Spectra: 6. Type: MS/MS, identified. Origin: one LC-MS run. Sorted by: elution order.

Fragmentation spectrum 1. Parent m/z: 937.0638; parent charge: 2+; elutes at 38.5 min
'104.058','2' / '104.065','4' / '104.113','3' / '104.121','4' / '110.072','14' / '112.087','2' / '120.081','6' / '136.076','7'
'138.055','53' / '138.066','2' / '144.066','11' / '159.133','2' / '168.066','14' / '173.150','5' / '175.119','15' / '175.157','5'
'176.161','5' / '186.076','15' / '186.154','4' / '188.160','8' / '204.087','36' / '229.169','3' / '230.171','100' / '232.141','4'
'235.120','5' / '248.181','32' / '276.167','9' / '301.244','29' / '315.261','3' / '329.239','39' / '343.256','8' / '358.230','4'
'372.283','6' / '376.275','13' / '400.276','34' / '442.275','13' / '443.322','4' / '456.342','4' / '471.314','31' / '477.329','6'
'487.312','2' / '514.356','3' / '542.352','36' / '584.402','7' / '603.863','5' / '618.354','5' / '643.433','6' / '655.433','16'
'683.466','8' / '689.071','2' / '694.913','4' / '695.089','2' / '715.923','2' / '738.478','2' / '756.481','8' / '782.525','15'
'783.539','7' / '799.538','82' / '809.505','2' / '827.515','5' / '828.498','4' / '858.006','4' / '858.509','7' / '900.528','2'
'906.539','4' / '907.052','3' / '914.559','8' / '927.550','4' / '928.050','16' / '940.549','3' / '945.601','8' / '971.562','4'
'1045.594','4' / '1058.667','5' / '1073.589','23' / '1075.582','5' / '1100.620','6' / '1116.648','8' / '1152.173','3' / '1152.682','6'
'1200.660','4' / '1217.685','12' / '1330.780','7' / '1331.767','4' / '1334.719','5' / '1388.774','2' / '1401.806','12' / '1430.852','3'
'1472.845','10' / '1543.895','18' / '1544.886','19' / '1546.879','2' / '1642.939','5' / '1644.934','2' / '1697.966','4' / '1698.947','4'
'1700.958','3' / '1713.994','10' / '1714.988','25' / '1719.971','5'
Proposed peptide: [TMT6plex]-VAAALTAMDK[TMT6plex]PLGR selected as M+1
Estimated confidence: high
Chemical formula: C77[13C]8H148N20[15N]2O22S
Explained intensity: 55%
Cleavages seen: 12 of 13
Source protein: Thymidine phosphorylase (TYMP, P19971)
Organism: Homo sapiens
Order not fixed by the main ion series: P11-L12
Peak annotations:
112.087	imm. R-NH3
175.119	y1+
230.171	tag ion
232.141	y2+
301.244	a1+
329.239	b1+
372.283	a2+
400.276	b2+
442.275	y4+
443.322	a3+
471.314	b3+
514.356	a4+
542.352	b4+
655.433	b5+
715.923	b10++
738.478	b6-H2O+
756.481	b6+
799.538	y5+
809.505	b7-H2O+
827.515	b7+
914.559	y6+
927.550	prec-H2O++
928.050	prec-NH3++
940.549	b8-H2O+
1045.594	y7+
1073.589	b9+
1116.648	y8+
1200.660	y9-NH3+
1217.685	y9+
1330.780	y10+
1401.806	y11+
1430.852	b10+
1472.845	y12+
1543.895	y13+
1544.886	y13+ 13C

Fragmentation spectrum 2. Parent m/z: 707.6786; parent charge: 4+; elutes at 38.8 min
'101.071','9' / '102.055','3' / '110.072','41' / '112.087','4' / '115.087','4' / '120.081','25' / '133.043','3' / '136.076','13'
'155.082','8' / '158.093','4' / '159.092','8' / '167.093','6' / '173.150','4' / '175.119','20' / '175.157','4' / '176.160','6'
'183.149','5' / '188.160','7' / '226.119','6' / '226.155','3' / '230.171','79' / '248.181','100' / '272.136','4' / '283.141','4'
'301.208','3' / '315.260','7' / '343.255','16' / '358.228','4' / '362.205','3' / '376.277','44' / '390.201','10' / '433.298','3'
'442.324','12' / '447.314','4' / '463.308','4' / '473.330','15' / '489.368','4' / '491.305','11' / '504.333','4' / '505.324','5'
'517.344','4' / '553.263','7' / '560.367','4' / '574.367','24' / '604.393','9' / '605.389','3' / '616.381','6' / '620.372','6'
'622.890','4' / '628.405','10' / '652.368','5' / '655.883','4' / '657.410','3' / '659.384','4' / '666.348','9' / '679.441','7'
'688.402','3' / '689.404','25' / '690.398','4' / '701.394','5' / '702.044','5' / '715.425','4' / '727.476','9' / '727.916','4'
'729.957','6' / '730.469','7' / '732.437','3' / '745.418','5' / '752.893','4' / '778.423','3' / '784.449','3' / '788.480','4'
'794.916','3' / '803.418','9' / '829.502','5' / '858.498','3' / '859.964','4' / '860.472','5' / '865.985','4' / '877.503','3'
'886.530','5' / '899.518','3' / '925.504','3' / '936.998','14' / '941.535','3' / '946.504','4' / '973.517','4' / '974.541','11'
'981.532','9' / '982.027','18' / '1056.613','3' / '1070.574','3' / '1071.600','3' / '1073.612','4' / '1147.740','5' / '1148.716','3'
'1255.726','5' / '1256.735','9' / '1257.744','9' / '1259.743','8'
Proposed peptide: [TMT6plex]-K[TMT6plex]YILGNPLTPGVTQGPQIDK[TMT6plex] selected as M+1
Estimated confidence: high
Chemical formula: C121[13C]12H219N28[15N]3O35
Explained intensity: 26%
Cleavages seen: 11 of 19
Source protein: Aldehyde dehydrogenase 1A1 (ALDH1A1, P00352)
Organism: Homo sapiens
Order not fixed by the main ion series: K1-G5, P10-Q14
Peak annotations:
101.071	imm. Q
136.076	imm. Y
230.171	tag ion
376.277	y1+
491.305	y2+
517.344	b5++
574.367	b6++
604.393	y3+
622.890	b7++
679.441	b8++
715.425	y4-NH3+
729.957	b9++
732.437	y4+
829.502	y5+
886.530	y6+
1147.740	b6+

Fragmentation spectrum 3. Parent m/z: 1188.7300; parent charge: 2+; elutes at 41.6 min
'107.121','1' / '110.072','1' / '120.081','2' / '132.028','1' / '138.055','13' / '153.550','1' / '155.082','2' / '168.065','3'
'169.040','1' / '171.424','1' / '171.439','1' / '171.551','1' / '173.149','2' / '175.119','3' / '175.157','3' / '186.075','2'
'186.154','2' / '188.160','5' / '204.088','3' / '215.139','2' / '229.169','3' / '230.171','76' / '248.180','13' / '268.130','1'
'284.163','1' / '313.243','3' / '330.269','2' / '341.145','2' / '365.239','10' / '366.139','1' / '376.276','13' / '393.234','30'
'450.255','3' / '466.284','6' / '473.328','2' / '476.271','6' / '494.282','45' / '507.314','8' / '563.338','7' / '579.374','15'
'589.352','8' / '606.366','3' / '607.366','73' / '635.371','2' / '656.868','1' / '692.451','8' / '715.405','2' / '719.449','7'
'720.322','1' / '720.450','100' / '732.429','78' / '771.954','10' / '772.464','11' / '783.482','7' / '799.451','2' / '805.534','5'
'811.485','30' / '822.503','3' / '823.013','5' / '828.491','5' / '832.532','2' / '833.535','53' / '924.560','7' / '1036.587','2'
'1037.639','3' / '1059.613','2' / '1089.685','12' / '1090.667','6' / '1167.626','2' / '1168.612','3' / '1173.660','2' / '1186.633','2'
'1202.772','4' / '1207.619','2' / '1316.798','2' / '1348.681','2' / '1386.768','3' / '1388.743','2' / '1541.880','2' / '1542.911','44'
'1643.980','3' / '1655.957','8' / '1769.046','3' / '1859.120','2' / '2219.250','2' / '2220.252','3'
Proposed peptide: [TMT6plex]-YTIIIPENLK[TMT6plex]PQMK[TMT6plex] selected as M+1
Estimated confidence: high
Chemical formula: C102[13C]12H190N21[15N]3O27S
Explained intensity: 78%
Cleavages seen: 12 of 13
Source protein: Cytoplasmic aconitate hydratase (ACO1, P21399)
Organism: Homo sapiens
Order not fixed by the main ion series: P6-E7
Peak annotations:
215.139	int(TI)
230.171	tag ion
341.145	int(PEN)
365.239	a1+
376.276	y1+
393.234	b1+
466.284	a2+
476.271	b2-H2O+
494.282	b2+
507.314	y2+
579.374	a3+
589.352	b3-H2O+
607.366	b3+
635.371	y3+
692.451	a4+
715.405	y4-NH3+
720.450	b4+
732.429	y4+
771.954	y9++
805.534	a5+
811.485	int(PENLK[TMT6plex])
822.503	b10++
828.491	y10++
833.535	b5+
1059.613	b7+
1089.685	y5+
1173.660	b8+
1202.772	y6+
1316.798	y7+
1542.911	y9+

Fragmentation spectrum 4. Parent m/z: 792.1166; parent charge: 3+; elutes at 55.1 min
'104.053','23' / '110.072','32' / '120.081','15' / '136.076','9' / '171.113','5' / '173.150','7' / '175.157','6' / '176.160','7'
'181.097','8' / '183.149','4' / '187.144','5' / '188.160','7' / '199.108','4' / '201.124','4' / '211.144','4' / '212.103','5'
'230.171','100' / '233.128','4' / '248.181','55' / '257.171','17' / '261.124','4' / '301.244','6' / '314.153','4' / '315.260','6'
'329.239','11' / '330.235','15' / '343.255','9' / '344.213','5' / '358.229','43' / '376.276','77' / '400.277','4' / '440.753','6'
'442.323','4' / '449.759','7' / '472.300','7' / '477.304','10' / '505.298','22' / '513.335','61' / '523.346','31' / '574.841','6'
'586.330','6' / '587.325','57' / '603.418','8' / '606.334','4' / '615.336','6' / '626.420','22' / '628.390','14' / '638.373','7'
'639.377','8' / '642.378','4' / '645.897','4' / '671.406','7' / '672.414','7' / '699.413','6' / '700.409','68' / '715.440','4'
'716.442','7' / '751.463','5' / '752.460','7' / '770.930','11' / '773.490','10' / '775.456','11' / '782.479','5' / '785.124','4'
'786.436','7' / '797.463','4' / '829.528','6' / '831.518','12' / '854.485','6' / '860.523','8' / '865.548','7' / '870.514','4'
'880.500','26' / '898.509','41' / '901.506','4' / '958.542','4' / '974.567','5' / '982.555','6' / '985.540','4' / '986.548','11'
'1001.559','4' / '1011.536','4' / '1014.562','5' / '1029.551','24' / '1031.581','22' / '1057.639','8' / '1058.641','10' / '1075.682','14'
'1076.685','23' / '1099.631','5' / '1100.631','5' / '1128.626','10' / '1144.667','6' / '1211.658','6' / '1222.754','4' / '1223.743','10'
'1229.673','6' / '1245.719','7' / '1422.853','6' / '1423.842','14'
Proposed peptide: [TMT6plex]-IEDLPTMVTLGNSFLHK[TMT6plex] selected as M+1
Estimated confidence: high
Chemical formula: C102[13C]8H179N23[15N]2O30S
Explained intensity: 56%
Cleavages seen: 16 of 16
Source protein: von Willebrand factor (VWF, P04275)
Organism: Homo sapiens
Order not fixed by the main ion series: none
Peak annotations:
104.053	imm. M
110.072	imm. H
120.081	imm. F
171.113	int(LG)
181.097	int(PT-H2O)
183.149	int(LP-CO)
199.108	int(PT)
201.124	int(VT)
211.144	int(LP)
230.171	tag ion
257.171	y2++
315.260	a1+
343.255	b1+
376.276	y1+
472.300	b2+
513.335	y2+
587.325	b3+
626.420	y3+
672.414	a4+
700.409	b4+
773.490	y4+
797.463	b5+
860.523	y5+
870.514	a6+
880.500	b6-H2O+
898.509	b6+
974.567	y6+
1001.559	a7+
1011.536	b7-H2O+
1014.562	y7-NH3+
1029.551	b7+
1031.581	y7+
1100.631	a8+
1128.626	b8+
1144.667	y8+
1211.658	b9-H2O+
1229.673	b9+
1245.719	y9+

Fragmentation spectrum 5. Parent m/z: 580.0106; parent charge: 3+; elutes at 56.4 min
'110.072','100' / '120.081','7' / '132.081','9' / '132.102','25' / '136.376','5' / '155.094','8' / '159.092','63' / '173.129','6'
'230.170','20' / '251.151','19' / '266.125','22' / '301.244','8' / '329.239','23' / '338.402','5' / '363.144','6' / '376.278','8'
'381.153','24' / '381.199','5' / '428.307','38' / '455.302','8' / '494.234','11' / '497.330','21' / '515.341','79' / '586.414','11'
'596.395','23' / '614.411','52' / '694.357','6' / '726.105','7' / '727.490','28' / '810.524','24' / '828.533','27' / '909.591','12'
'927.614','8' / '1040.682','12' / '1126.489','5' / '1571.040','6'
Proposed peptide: [TMT6plex]-VVSVLTVLHQDWL
Estimated confidence: high
Chemical formula: C79[13C]4H133N18[15N]O21
Explained intensity: 88%
Cleavages seen: 9 of 12
Specificity: one end was not made by the enzyme
Order not fixed by the main ion series: H9-W12
Peak annotations:
110.072	imm. H
132.102	y1+
159.092	imm. W
230.170	tag ion
251.151	int(LH)
266.125	int(HQ)
301.244	a1+
329.239	b1+
381.153	int(HQD)
428.307	b2+
494.234	int(LHQD)
497.330	b3-H2O+
515.341	b3+
586.414	a4+
596.395	b4-H2O+
614.411	b4+
727.490	b5+
810.524	b6-H2O+
828.533	b6+
909.591	b7-H2O+
927.614	b7+
1040.682	b8+

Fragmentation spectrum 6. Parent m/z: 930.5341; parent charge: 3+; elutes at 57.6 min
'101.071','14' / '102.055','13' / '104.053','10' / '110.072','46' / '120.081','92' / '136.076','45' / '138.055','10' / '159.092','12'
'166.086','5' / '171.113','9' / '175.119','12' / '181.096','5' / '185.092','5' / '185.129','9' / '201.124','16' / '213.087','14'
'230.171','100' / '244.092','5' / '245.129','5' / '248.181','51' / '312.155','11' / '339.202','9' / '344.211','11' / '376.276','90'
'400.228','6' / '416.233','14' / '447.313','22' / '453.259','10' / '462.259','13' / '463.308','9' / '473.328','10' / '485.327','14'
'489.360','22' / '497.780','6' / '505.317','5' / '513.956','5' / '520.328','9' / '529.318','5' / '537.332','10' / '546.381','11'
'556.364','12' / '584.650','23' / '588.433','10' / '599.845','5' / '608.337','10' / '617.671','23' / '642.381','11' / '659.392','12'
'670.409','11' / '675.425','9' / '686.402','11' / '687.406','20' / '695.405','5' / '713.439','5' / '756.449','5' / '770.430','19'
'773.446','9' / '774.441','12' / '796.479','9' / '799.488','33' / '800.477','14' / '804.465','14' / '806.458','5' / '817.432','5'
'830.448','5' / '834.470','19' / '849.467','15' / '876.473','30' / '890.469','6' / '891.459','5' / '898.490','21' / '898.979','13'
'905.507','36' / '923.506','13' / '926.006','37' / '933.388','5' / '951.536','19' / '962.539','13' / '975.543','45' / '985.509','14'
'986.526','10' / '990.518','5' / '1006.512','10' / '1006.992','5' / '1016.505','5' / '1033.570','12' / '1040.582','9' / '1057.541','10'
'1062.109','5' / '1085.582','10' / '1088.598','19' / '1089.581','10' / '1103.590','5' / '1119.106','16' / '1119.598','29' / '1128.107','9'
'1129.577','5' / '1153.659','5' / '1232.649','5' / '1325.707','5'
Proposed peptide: [TMT6plex]-NPFVFAPTLLTVAVHFEEVAK[TMT6plex] selected as M+2
Estimated confidence: high
Chemical formula: C128[13C]8H209N27[15N]2O33
Explained intensity: 34%
Cleavages seen: 11 of 20
Source protein: Afamin (AFM, P43652)
Organism: Homo sapiens
Order not fixed by the main ion series: P2-V4, P7-V14
Peak annotations:
102.055	imm. E
110.072	imm. H
120.081	imm. F
230.171	tag ion
344.211	b1+
376.276	y1+
447.313	y2+
546.381	y3+
675.425	y4+
687.406	b4+
804.465	y5+
834.470	b5+
905.507	b6+
951.536	y6+
1088.598	y7+

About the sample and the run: This sample is of Homo sapiens origin. Synovial tissue lysed in SDT buffer (SDS, Tris, DTT), trypsin digestion, TMT labelling, high pH reversed-phase fractionation into fractions, LC-MS/MS on Q Exactive. Sample conditions: run type: fraction series; material: synovial tissue; mixed groups: rheumatoid arthritis pools and osteoarthritis pools; extract: high pH reversed-phase peptide fraction. Proteolysis: trypsin. Run on Q Exactive, fragmented with HCD.